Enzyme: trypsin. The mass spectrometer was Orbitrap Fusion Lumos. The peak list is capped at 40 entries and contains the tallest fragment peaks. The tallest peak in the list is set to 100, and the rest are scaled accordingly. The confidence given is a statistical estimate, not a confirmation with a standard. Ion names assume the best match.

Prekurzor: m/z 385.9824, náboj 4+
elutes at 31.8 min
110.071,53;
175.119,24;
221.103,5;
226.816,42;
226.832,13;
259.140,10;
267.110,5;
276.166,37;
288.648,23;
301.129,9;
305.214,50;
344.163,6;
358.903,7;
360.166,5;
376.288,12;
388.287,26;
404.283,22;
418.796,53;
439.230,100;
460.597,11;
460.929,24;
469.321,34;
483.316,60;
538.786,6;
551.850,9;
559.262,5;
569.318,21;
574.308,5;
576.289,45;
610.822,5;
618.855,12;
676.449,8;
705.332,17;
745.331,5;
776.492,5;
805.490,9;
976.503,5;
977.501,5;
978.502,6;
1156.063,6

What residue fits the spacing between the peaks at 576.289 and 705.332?
Gap 129.043: glutamate (E), residue mass 129.043.

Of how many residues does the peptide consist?
7 residues long.

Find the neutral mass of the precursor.
Taking the proton mass 1.00728 off the m/z and then multiplying by 4 gives 1539.900 Da.

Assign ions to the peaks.
175.119 -> y1 | 276.166 -> y2 | 439.230 -> y3 | 576.289 -> y4 | 288.648 -> y4²⁺ | 705.332 -> y5 | 569.318 -> y6²⁺ | 404.283 -> b1 | 418.796 -> b2²⁺ | 483.316 -> b3²⁺ | 551.850 -> b4²⁺ | 259.140 -> y2-NH3 | 559.262 -> y4-NH3 | 344.163 -> y5-H2O²⁺ | 376.288 -> a1 | 267.110 -> internal-EH | 301.129 -> internal-HY | 110.071 -> imm(H) | 305.214 -> tag ion

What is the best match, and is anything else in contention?
[+304.2071]-VK[+304.2071]EHYTR [99%]

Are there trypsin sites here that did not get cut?
1, located after K2.

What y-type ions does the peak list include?
y1, y2, y3, y4, y5 and y6.

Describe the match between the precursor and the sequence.
m/z (calc) = 385.9827; error = -0.9 ppm.

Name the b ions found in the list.
b1, b2, b3 and b4.